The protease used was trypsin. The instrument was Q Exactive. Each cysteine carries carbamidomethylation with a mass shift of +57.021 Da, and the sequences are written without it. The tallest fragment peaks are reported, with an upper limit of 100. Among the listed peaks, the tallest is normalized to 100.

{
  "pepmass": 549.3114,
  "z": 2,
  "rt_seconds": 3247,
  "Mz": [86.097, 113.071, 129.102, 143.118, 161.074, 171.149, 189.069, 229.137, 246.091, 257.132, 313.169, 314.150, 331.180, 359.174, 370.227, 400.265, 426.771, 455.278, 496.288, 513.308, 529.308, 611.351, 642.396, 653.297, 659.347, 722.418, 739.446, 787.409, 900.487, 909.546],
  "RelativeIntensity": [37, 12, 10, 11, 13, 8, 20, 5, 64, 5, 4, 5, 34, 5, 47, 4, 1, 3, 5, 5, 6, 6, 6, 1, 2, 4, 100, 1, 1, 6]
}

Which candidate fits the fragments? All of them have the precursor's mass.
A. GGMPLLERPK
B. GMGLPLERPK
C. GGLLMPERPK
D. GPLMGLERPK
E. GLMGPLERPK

B; GMGLPLERPK. b and y ions matched to peaks: 5 for A, 11 for B, 2 for C, 3 for D and 6 for E.

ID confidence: very high
What each peak is: 400.265 -> y3; 529.308 -> y4; 642.396 -> y5; 739.446 -> y6; 370.227 -> y6(2+); 426.771 -> y7(2+); 909.546 -> y8; 455.278 -> y8(2+); 189.069 -> b2; 246.091 -> b3; 359.174 -> b4; 129.102 -> y1-H2O; 722.418 -> y6-NH3; 161.074 -> a2; 331.180 -> a4; 496.288 -> internal-PLER; 86.097 -> imm. L/I